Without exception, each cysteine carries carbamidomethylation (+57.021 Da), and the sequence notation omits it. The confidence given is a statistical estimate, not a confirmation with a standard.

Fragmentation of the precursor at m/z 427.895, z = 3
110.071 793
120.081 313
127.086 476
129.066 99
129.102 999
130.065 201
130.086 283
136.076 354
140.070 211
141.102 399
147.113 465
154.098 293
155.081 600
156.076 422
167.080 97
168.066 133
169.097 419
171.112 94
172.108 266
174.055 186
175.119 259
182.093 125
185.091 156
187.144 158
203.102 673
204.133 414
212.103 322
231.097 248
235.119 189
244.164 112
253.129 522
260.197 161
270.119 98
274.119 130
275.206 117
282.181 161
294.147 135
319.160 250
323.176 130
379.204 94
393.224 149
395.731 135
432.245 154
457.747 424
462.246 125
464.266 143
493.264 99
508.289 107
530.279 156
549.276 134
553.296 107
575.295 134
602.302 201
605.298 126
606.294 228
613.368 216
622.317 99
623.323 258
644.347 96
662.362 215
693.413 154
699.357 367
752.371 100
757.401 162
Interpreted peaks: 110.07 = immonium H, 156.08 = y1+, 172.11 = a2+, 182.09 = b2-H2O+, 235.12 = y2-H2O+, 253.13 = y2+, 323.18 = y6++, 457.75 = y9++, 493.26 = y10++, 508.29 = y5+
Call: QAPAPTAHAALPH (prob. 85%)
Matched intensity: 20%
Bond coverage: 6 of 12
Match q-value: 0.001
From protein: Fatty acid synthase (Fasn, P19096)
Location: 410-422
Organism: Mus musculus
Neutral mass: 1280.663 Da
Peptide ends: one end was not made by the enzyme
Order not fixed by the main ion series: Q1-P3, P5-A7, A9-L11

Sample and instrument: The sample material stems from Mus musculus. The protease here was trypsin. Peptides were fragmented with HCD and the spectra were recorded on Orbitrap Exploris 480.